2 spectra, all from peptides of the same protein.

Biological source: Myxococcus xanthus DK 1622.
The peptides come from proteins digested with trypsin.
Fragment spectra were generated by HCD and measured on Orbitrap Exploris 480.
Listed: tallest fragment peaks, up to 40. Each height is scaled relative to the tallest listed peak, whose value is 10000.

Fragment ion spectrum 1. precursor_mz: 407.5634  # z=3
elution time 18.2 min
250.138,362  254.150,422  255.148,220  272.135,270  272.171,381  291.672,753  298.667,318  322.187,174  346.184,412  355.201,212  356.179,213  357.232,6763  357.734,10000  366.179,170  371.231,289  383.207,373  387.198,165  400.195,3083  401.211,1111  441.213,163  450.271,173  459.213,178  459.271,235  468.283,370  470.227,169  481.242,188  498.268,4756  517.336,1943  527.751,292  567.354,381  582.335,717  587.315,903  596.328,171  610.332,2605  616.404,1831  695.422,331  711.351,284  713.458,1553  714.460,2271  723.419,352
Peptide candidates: {"DRQPLIPERP": 0.99}
Peak assignments: y2-NH3 at 255.148, b2 at 272.135, y2 at 272.171, y3-H2O at 383.207, b3 at 400.195, y3 at 401.211, y4-NH3 at 481.242, y4 at 498.268, a5 at 582.335, b5 at 610.332, a6 at 695.422, b6 at 723.419

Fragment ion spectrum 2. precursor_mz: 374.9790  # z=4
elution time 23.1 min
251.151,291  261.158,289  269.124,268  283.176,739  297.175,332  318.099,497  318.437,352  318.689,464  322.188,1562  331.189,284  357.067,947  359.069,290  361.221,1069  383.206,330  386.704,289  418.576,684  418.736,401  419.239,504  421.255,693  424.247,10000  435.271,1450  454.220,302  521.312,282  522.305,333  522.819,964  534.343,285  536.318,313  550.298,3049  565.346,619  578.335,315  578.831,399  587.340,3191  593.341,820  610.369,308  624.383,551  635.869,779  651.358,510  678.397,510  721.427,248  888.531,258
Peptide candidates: {"LIPERPIKDIFR": 0.99}
Peak assignments: int. IF at 261.158, y10 4+ at 318.437, y10 4+ isotope at 318.689, y2 at 322.188, y5-NH3 2+ at 331.189, int. PER at 383.206, y10 3+ at 424.247, y3 at 435.271, y8 2+ at 522.819, y4 at 550.298, y9-H2O 2+ at 578.335, y9-NH3 2+ at 578.831, y9 2+ at 587.340, int. PERPI at 593.341, y10 2+ at 635.869, y5 at 678.397, y7 at 888.531

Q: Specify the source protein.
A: NADH-quinone oxidoreductase subunit C (nuoC, Q1D8S6).

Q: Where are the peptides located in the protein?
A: DRQPLIPERP (133-142), LIPERPIKDIFR (137-148).

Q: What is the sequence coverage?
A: 10% of the protein: 16 of 156 residues.